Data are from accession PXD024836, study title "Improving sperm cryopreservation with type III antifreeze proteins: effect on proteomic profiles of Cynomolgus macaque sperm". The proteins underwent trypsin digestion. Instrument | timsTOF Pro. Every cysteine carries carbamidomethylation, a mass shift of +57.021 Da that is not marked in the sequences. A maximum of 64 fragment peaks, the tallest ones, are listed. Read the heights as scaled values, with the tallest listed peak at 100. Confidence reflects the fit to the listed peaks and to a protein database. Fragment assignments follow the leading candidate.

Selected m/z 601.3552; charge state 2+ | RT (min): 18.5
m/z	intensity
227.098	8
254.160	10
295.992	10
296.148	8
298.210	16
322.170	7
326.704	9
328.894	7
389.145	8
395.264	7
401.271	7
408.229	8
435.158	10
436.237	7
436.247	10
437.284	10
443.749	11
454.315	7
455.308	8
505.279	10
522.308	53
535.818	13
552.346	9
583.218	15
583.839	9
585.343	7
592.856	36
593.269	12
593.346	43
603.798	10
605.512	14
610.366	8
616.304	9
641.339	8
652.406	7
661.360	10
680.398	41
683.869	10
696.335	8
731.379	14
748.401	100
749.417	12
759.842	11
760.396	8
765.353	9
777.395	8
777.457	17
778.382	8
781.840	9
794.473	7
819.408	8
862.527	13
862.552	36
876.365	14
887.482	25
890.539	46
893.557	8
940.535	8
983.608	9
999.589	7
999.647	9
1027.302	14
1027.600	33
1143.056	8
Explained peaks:
522.308 y4
748.401 y6
298.210 b3
454.315 b4
680.398 b6
777.457 b7
890.539 b8
1027.600 b9
408.229 y3-NH3
505.279 y4-NH3
731.379 y6-NH3
887.482 y7-NH3
443.749 y7-H2O++
999.589 y8-H2O
437.284 b4-NH3
652.406 a6
592.856 prec-NH3++
254.160 internal RP
Match: ALLRPEPLHR - 0.99
Mods: none; Theoretical neutral mass: 1200.7091 Da; Mass error: -11.0 ppm; Intensity explained: 48%; Backbone bonds with an ion: 6 of 9; Measured neutral mass: 1200.696 Da; Cleavage: one end was not made by the enzyme; Order not shown by the fragments: A1-L3, P5-E6